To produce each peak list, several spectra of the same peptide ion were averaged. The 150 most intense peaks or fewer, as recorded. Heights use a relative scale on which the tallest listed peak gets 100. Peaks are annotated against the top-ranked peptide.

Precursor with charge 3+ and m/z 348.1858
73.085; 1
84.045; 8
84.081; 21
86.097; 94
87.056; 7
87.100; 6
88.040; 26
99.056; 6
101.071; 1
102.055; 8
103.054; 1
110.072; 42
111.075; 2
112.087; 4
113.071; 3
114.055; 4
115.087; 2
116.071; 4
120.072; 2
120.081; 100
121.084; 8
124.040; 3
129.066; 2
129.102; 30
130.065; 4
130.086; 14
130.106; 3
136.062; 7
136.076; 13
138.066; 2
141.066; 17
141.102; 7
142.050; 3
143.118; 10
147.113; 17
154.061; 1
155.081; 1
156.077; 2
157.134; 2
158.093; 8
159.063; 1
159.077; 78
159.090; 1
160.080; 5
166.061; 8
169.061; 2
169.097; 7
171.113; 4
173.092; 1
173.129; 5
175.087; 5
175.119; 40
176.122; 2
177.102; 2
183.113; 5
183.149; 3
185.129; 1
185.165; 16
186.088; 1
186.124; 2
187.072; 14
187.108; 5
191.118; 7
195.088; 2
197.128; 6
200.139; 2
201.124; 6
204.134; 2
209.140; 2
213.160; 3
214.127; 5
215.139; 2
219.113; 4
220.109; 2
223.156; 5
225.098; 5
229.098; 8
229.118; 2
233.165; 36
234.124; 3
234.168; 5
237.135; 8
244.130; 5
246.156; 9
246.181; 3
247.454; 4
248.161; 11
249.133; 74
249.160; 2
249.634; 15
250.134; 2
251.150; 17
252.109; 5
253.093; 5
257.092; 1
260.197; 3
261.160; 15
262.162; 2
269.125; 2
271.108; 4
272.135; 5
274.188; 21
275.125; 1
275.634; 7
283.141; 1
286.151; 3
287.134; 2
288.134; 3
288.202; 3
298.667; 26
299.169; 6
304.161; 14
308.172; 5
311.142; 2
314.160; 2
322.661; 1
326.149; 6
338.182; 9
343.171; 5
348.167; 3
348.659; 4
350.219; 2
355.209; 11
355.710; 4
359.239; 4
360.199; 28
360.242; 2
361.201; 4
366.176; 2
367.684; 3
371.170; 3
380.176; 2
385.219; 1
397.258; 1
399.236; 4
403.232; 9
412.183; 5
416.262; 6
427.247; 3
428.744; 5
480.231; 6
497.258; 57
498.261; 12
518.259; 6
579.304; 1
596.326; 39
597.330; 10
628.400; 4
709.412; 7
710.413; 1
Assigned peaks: y1 (175.119) | y2 (246.156) | y3 (360.199) | y4 (497.258) | y4++ (249.133) | y5 (596.326) | y5++ (298.667) | y6 (709.412) | y6++ (355.209) | y7++ (428.744) | b2 (187.072) | y1-NH3 (158.093) | y3-NH3 (343.171) | y4-NH3 (480.231) | y5-NH3 (579.304) | b2-H2O (169.061) | a1 (88.040) | a2 (159.077) | LV-CO internal (185.165) | NA internal (186.088) | AF-CO internal (191.118) | VH-CO internal (209.140) | LV internal (213.160) | AF internal (219.113) | FL-CO internal (233.165) | VH internal (237.135) | HN internal (252.109) | FL internal (261.160) | LVH internal (350.219) | immonium L/I (86.097) | immonium N (87.056) | immonium H (110.072) | immonium R-NH3 (112.087) | immonium F (120.081) | immonium L/I iso1 (87.100) | immonium H iso1 (111.075) | immonium F iso1 (121.084) | a2 iso1 (160.080) | y1 iso1 (176.122) | FL-CO internal iso1 (234.168) | y4++ iso1 (249.634) | y4++ iso2 (250.134) | FL internal iso1 (262.162) | y5++ iso1 (299.169) | y6++ iso1 (355.710) | y3 iso1 (361.201) | y4 iso1 (498.261) | y5 iso1 (597.330) | y6 iso1 (710.413)
Peptide call: DAFLVHNAR
Estimated probability: 0.99
PTMs: none | Calculated monoisotopic mass: 1041.5356 Da | Share of listed intensity explained: 63% | Bonds covered: 7 of 8 | Protein match: Putative aminohydrolase SsnA (ssnA, Q46812) | Protein's organism: Escherichia coli

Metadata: This one is from Escherichia coli. MS/MS fragmentation: HCD.